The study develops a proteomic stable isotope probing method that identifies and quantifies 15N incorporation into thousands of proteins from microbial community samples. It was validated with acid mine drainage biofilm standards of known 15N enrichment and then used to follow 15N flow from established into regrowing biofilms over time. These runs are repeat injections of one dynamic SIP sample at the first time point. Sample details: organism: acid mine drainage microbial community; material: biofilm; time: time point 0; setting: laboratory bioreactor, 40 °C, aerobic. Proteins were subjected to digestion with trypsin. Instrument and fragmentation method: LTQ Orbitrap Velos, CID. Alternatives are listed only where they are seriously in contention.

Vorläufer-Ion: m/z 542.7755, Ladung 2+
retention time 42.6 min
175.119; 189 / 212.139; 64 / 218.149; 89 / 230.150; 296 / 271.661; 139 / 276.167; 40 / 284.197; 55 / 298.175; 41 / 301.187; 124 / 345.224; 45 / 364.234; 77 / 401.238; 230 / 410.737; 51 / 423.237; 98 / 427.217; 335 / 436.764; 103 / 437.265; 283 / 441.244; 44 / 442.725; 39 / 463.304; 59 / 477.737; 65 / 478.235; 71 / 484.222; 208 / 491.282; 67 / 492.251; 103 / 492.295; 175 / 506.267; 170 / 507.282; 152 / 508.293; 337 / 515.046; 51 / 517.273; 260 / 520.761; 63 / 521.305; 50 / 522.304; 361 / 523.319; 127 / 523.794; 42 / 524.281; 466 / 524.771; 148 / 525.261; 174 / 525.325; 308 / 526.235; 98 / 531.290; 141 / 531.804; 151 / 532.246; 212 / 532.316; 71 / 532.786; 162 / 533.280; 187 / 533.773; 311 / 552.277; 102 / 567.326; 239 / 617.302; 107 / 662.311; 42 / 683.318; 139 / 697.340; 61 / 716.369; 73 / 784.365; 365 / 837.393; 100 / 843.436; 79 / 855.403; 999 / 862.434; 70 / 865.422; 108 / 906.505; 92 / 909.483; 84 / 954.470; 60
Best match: TKATMEFTR
ID confidence: 0.99
Alternative assignments: none found
Elemental formula: C46H77N13O15S; Cleavages seen: 8 of 8; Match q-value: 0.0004; Observed mass: 1083.536 Da; Residues whose order the peaks leave open: none
Fragment annotation: 855.403 = y7+, 784.365 = y6+, 533.773 = precursor-H2O++, 230.150 = b2+, 175.119 = y1+, 533.280 = b5+, 683.318 = y5+, 301.187 = b3+, 492.251 = y8++, 552.277 = y4+, 837.393 = y7-H2O+, 423.237 = y3+, 212.139 = b2-H2O+, 662.311 = b6+, 276.167 = y2+